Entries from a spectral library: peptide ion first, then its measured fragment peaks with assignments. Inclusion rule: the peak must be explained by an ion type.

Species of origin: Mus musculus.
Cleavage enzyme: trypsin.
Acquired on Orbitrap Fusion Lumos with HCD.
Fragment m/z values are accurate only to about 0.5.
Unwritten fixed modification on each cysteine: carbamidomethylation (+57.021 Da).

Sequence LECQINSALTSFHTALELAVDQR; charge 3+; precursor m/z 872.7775
215.16 ... 5629 = a2
243.17 ... 4448 = b2
303.20 ... 6836 = y2
403.17 ... 8024 = b3
531.16 ... 3539 = b4
588.15 ... 3441 = y5
701.29 ... 2794 = y6
742.54 ... 2598 = b13-H2O^2+
758.27 ... 3982 = b6
830.31 ... 2982 = y7
845.29 ... 3562 = b7
850.79 ... 3723 = y15^2+
867.06 ... 2728 = precursor-H2O^3+
886.39 ... 3667 = y16^2+
930.46 ... 6221 = y17^2+
943.37 ... 3933 = y8
987.50 ... 10000 = y18^2+
1014.44 ... 3227 = y9
1044.01 ... 8728 = y19^2+
1107.50 ... 3246 = y20^2+
1115.45 ... 3397 = y10
1187.50 ... 5531 = y21^2+
1252.46 ... 3733 = y22^2+ or y11
Reliability: 0.99